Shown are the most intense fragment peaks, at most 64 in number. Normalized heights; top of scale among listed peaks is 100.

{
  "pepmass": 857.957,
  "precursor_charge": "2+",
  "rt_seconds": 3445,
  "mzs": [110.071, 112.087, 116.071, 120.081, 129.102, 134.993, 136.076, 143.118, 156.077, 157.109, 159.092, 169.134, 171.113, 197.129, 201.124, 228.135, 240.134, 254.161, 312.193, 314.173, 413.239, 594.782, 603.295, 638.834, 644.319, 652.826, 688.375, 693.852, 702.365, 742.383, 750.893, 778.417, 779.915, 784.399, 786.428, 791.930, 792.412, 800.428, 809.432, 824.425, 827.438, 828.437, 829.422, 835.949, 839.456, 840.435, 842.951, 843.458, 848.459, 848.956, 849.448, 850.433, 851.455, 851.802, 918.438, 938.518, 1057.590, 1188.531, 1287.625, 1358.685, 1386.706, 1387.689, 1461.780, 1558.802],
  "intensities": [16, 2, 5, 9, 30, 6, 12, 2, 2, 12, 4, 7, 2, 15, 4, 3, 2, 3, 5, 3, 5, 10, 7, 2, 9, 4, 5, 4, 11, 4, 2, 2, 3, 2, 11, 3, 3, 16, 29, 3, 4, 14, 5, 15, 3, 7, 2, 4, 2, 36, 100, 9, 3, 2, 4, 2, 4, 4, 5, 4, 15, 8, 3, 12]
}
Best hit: RPGSGFTNTMRVVPVP
Confidence: 0.99
Modified residues: none | Formula: C75H123N23O21S | Monoisotopic mass: 1713.8985 Da | Matched intensity: 53% | Protein's organism: Homo sapiens | Observed mass: 1713.899 Da | Residues the ladder does not order: G3-T9, M10-R11
Identified fragments: [(112.087, "Imm-R-NH3"), (116.071, "y1"), (120.081, "Imm-F"), (197.129, "y2-H2O"), (254.161, "b2"), (312.193, "y3"), (594.782, "b11-NH3 2+"), (603.295, "b11 2+"), (644.319, "b12-NH3 2+"), (652.826, "b12 2+"), (693.852, "b13-NH3 2+"), (702.365, "b13 2+"), (742.383, "b14-NH3 2+"), (750.893, "b14 2+"), (779.915, "y15 2+"), (800.428, "b15 2+"), (848.956, "precursor-H2O 2+"), (849.448, "precursor-NH3 2+"), (918.438, "b9"), (1287.625, "b12-NH3"), (1386.706, "b13-NH3"), (1387.689, "y13-NH3"), (1558.802, "y15")]

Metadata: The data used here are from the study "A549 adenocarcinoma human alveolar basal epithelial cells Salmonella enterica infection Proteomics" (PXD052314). Species in the dataset: Escherichia coli and Homo sapiens. Conditions of this sample: strain: A549; material: cells. The workflow contained no protease digestion step. Mass spectrometer: Orbitrap Exploris 480. Fragmentation method: HCD.